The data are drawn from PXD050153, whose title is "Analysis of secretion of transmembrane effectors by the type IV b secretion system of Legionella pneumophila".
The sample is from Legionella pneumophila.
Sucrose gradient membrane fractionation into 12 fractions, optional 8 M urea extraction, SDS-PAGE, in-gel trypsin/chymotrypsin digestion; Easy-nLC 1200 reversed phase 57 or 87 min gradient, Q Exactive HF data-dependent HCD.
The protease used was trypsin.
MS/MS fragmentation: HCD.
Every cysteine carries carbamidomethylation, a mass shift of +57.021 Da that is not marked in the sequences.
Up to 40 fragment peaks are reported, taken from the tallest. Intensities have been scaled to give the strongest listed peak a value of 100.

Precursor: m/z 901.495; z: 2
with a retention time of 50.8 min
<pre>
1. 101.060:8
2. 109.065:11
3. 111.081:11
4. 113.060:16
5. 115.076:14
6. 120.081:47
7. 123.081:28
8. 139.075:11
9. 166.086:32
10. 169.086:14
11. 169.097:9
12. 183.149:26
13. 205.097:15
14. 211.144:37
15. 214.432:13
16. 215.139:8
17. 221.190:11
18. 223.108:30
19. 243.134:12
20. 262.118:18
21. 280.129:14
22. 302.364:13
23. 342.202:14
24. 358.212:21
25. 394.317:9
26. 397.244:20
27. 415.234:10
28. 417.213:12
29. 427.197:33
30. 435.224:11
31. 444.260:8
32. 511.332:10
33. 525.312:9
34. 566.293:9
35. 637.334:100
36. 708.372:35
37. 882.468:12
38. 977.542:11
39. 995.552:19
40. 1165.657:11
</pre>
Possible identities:
  ELVGQGIANIVAPLFGGF [0.99]
Elemental formula: C85H132N20O23; Calculated monoisotopic mass: 1800.9774 Da; Explained intensity: 69%; Bond coverage: 10 of 17; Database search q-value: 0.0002; Precursor neutral mass: 1800.975 Da; Termini: one end was not made by the enzyme; Residues whose order the peaks leave open: E1-L2, G4-N9, P13-L14
Fragment annotation:
m/z 166.09: y1+ +F
m/z 223.11: y2+ +G
m/z 280.13: y3+ +G
m/z 427.20: y4+ +F
m/z 637.33: y6+ +PL
m/z 708.37: y7+ +A
m/z 243.13: b2+ +EL
m/z 342.20: b3+ +V
m/z 882.47: b9+
m/z 995.55: b10+ +I
m/z 1165.66: b12+ +VA
m/z 205.10: y2-H2O+
m/z 262.12: y3-H2O+
m/z 566.29: b6-H2O+
m/z 977.54: b10-H2O+
m/z 215.14: a2+
m/z 169.10: internal AP
m/z 183.15: internal PL-CO
m/z 211.14: internal PL
m/z 358.21: internal PLF
m/z 415.23: internal PLFG
m/z 120.08: immonium F